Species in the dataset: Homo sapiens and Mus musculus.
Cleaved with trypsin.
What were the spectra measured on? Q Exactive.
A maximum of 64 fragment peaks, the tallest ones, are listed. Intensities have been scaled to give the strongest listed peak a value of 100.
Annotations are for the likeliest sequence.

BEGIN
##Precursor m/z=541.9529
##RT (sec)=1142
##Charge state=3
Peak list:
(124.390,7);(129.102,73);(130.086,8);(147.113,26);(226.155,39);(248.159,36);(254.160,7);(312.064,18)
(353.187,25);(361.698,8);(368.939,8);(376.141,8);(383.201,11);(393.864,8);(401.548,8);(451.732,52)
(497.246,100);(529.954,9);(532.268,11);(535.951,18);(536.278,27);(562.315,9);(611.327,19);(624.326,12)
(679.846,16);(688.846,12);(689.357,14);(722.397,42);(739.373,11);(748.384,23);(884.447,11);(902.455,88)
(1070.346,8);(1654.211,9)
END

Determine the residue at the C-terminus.
K (lysine).

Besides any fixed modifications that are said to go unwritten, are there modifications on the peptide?
No, there is none to report.

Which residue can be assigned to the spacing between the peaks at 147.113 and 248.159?
Difference 101.046, in line with threonine (T) (residue mass 101.048).

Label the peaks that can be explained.
- y1-18, 129.10
- y1-17, 130.09
- y1, 147.11
- int(PK), 226.16
- y2, 248.16
- b2, 254.16
- b6-17(2+), 353.19
- b6(2+), 361.70
- b3, 383.20
- y8(2+), 451.73
- b4, 497.25
- p-18(3+), 535.95
- p-17(3+), 536.28
- y5, 562.32
- b11(2+), 624.33
- b12-18(2+), 679.85
- b12(2+), 688.85
- b6, 722.40
- b13(2+), 739.37
- y8-18, 884.45
- y8, 902.46

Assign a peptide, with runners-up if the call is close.
1. RPENPKPQDGKETK | 99%

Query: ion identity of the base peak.
m/z 497.246 is labelled b4, which refers to the first 4 residues (RPEN), charge 1+.